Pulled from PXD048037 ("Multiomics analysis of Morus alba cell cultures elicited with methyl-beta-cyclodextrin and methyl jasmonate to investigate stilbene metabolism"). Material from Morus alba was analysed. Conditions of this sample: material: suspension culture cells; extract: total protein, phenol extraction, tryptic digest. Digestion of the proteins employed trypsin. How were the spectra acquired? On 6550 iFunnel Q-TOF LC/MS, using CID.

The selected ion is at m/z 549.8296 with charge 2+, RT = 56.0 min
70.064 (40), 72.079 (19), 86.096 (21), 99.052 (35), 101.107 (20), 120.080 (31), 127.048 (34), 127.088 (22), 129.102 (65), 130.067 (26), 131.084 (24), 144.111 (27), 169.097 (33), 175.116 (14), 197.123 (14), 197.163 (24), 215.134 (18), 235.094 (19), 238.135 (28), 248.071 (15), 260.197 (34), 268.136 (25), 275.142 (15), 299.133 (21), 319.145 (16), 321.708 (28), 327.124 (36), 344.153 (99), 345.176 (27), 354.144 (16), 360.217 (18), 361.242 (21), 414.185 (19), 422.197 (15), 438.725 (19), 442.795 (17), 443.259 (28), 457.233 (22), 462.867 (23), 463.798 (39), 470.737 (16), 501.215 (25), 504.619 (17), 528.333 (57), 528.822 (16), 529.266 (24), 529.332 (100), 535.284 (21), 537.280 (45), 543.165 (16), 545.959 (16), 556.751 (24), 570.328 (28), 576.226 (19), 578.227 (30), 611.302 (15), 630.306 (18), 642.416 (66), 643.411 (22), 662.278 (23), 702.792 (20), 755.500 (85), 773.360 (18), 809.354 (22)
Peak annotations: 260.197 y2, 361.242 y3, 529.332 y5, 642.416 y6, 321.708 y6^2+, 755.500 y7, 463.798 y8^2+, 344.153 b3, 457.233 b4, 570.328 b5, 129.102 y1-H2O, 327.124 b3-NH3, 70.064 Imm-P, 86.096 Imm-L/I, 101.107 Imm-K
Candidate: DGK(carb)LIPATLK
Assignment confidence: probable
Mass error: +0.2 ppm
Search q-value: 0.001
Protein: Protein groES (L484_013551, W9R2W1)
Location: 52-61
Precursor neutral mass: 1097.645 Da